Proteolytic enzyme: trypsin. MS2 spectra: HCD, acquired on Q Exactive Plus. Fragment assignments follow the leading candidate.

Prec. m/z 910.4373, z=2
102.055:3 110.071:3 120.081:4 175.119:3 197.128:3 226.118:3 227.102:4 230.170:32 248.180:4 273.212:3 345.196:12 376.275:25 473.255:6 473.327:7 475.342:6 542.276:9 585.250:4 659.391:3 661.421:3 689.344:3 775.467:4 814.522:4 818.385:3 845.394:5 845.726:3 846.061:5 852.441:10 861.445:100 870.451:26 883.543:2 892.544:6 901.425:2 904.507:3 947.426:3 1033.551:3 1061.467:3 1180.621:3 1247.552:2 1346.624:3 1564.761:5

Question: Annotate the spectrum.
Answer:
376.275	y1 +K(+229.16)
475.342	y2 +V
661.421	y3 +W
775.467	y4 +N
904.507	y5 +E
1033.551	y6 +E
1180.621	y7 +F
345.196	b1 +(+229.16)-D
473.255	b2 +Q
542.276	b3-H3PO4
689.344	b4-H3PO4
818.385	b5-H3PO4
947.426	b6-H3PO4
1061.467	b7-H3PO4
1247.552	b8-H3PO4
1346.624	b9-H3PO4
861.445	prec-H3PO4^2
901.425	prec-H2O^2
102.055	imm. E
120.081	imm. F
230.170	tag ion

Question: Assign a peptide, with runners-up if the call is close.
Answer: (+229.16)-DQS(+79.97)FEENWVK(+229.16) (very strong)

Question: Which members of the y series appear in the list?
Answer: y1, y2, y3, y4, y5, y6 and y7.

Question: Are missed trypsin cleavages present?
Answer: It has none.

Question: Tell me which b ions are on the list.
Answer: b1 and b2.

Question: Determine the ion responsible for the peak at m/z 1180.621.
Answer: Assignment for m/z 1180.621: y7, i.e. the last 7 residues (FEENWVK), charge 1+.